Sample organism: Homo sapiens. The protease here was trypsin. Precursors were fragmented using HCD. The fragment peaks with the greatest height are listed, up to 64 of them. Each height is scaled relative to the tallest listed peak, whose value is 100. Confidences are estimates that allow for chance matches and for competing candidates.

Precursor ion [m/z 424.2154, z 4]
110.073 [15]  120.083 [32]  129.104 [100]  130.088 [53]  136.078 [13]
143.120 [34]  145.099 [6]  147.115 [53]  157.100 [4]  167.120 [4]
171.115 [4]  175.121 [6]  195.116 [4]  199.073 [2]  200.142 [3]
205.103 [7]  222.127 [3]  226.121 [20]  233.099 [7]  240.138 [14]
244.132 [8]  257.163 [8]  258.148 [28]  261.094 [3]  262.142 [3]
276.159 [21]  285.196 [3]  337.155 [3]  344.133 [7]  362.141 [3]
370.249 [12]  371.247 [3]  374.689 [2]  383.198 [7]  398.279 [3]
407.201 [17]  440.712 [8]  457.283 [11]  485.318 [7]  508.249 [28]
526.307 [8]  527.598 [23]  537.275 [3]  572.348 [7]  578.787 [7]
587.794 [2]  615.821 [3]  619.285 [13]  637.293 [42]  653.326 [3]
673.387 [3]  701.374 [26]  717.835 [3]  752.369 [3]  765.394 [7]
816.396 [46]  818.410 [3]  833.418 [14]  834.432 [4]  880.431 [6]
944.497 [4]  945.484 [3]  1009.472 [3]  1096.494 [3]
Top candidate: [+42.0106]-LGGKLSSEDKETMEK [high, 99%]
PTMs: acetylation on the N-terminus; Calculated monoisotopic mass: 1692.8240 Da; Explained intensity: 49%; Protein: Endoplasmic reticulum chaperone BiP (HSPA5, P11021); Residues: 582-596; Residues the ladder does not order: L1-S6
Ions assigned:
110.073 [15] [unknown]  120.083 [32] [unknown]  129.104 [100] [y1-H2O]  130.088 [53] [y1-NH3]  136.078 [13] [unknown]
143.120 [34] [unknown]  145.099 [6] [unknown]  147.115 [53] [y1]  157.100 [4] [unknown]  167.120 [4] [unknown]
171.115 [4] [unknown]  175.121 [6] [unknown]  195.116 [4] [b2-H2O]  199.073 [2] [unknown]  200.142 [3] [unknown]
205.103 [7] [unknown]  222.127 [3] [unknown]  226.121 [20] [unknown]  233.099 [7] [unknown]  240.138 [14] [unknown]
244.132 [8] [unknown]  257.163 [8] [unknown]  258.148 [28] [y2-H2O]  261.094 [3] [unknown]  262.142 [3] [unknown]
276.159 [21] [y2]  285.196 [3] [unknown]  337.155 [3] [y8^3+]  344.133 [7] [int(ETM-H2O)]  362.141 [3] [int(ETM)]
370.249 [12] [unknown]  371.247 [3] [unknown]  374.689 [2] [y6-NH3^2+]  383.198 [7] [y6^2+]  398.279 [3] [unknown]
407.201 [17] [y3]  440.712 [8] [y7^2+]  457.283 [11] [unknown]  485.318 [7] [unknown]  508.249 [28] [y4]
526.307 [8] [unknown]  527.598 [23] [unknown]  537.275 [3] [unknown]  572.348 [7] [unknown]  578.787 [7] [unknown]
587.794 [2] [unknown]  615.821 [3] [unknown]  619.285 [13] [y5-H2O]  637.293 [42] [y5]  653.326 [3] [unknown]
673.387 [3] [unknown]  701.374 [26] [unknown]  717.835 [3] [unknown]  752.369 [3] [unknown]  765.394 [7] [y6]
816.396 [46] [unknown]  818.410 [3] [unknown]  833.418 [14] [unknown]  834.432 [4] [unknown]  880.431 [6] [unknown]
944.497 [4] [unknown]  945.484 [3] [unknown]  1009.472 [3] [unknown]  1096.494 [3] [y9]